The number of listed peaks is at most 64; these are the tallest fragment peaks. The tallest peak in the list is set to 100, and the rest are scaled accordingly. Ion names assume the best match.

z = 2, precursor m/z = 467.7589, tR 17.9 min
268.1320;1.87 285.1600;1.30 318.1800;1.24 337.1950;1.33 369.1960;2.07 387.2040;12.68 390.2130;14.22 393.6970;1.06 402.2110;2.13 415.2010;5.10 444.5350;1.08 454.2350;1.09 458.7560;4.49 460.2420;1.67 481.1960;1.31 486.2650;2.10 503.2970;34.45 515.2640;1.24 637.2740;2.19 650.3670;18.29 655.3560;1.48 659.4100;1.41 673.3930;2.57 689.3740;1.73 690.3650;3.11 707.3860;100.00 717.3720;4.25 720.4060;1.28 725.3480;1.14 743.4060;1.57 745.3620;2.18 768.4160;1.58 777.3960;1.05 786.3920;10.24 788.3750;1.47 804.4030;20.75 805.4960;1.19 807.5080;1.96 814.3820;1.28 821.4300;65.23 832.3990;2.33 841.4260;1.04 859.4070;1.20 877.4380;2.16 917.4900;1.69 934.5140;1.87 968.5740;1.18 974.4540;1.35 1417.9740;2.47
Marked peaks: 390.2130 [y3 +TNR], 503.2970 [y4 +L], 650.3670 [y5 +F], 707.3860 [y6 +G], 821.4300 [y7 +N], 285.1600 [b3 +LNG], 486.2650 [y4-NH3], 689.3740 [y6-H2O], 690.3650 [y6-NH3], 804.4030 [y7-NH3], 402.2110 [y7-H2O++], 268.1320 [b3-NH3], 415.2010 [b4-NH3], 458.7560 [precursor-H2O++], 934.5140 [precursor]
Proposed sequence: LNGFLTNR
How sure: very strong
Calculated mass: 933.5032 Da
Explained intensity: 79%
Backbone bonds with an ion: 5 of 7
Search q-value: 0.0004
Residues whose order the peaks leave open: T6-R8

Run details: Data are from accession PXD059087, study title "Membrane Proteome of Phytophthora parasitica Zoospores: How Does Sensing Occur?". Material from Phytophthora nicotianae was analysed. The sample: material: zoospore flagella membrane fraction; time: zoospore stage; medium: V8 liquid medium, then 2% water agar for 7 days, zoospores released in water; extract: membrane-enriched (Mem-PER), SDS-PAGE gel band in-gel tryptic digest. Digest: trypsin. Instrument: timsTOF Pro.